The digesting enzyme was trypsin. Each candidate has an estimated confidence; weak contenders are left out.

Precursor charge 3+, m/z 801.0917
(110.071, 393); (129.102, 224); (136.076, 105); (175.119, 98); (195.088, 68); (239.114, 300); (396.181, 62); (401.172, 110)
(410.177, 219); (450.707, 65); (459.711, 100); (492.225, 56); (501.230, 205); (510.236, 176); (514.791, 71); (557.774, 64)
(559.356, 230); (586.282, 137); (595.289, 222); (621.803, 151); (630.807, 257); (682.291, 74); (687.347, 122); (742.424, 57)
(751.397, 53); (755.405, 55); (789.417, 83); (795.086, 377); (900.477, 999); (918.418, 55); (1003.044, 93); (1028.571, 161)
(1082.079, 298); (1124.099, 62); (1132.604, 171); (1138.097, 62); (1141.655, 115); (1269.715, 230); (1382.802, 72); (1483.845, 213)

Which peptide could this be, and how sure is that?
HTGTGGGNHVTIGALKPEN[Deamidated]SALLR
How sure: 95%

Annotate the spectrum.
[(110.071, "H immonium"), (175.119, "y1"), (239.114, "b2"), (401.172, "b9-H2O(2+)"), (410.177, "b9(2+)"), (450.707, "b10-H2O(2+)"), (459.711, "b10(2+)"), (501.230, "b11-H2O(2+)"), (510.236, "b11(2+)"), (514.791, "y9(2+)"), (557.774, "b12-H2O(2+)"), (559.356, "y5"), (586.282, "b13-H2O(2+)"), (595.289, "b13(2+)"), (621.803, "b14-H2O(2+)"), (630.807, "b14(2+)"), (682.291, "b8"), (687.347, "b15(2+)"), (742.424, "y14(2+)"), (751.397, "b16(2+)"), (755.405, "y23(3+)"), (795.086, "precursor-H2O(3+)"), (900.477, "y8"), (918.418, "b10"), (1003.044, "y20(2+)"), (1028.571, "y9"), (1082.079, "y22(2+)"), (1124.099, "y23-NH3(2+)"), (1132.604, "y23(2+)"), (1141.655, "y10"), (1269.715, "y12"), (1382.802, "y13"), (1483.845, "y14")]